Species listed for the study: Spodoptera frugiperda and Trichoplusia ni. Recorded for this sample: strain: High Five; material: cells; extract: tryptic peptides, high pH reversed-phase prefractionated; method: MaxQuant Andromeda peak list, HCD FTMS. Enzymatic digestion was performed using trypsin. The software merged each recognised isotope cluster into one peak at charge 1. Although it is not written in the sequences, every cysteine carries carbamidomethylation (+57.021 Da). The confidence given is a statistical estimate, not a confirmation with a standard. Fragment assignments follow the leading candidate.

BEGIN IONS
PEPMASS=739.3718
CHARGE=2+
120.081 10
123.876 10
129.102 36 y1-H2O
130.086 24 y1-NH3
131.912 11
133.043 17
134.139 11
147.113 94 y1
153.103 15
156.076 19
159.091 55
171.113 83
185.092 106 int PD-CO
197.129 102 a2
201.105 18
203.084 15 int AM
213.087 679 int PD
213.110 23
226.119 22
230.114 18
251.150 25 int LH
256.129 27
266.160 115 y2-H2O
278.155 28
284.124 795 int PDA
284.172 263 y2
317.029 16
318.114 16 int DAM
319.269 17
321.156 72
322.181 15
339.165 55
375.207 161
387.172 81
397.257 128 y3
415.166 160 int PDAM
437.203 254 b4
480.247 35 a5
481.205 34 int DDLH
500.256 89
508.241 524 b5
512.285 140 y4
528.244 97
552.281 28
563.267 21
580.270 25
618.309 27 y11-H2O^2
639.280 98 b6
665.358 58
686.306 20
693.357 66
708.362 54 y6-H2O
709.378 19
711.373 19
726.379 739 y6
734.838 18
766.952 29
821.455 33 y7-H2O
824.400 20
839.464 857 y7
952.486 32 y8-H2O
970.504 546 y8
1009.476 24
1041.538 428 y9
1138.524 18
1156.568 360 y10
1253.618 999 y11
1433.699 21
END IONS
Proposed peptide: (pyro)-QIPDAMLVDDLHK
Certainty: favoured, 75%
Next best: (pyro)-QIPDAMLVDDIHK (outside chance, 25%)
Observed mass: 1476.729 Da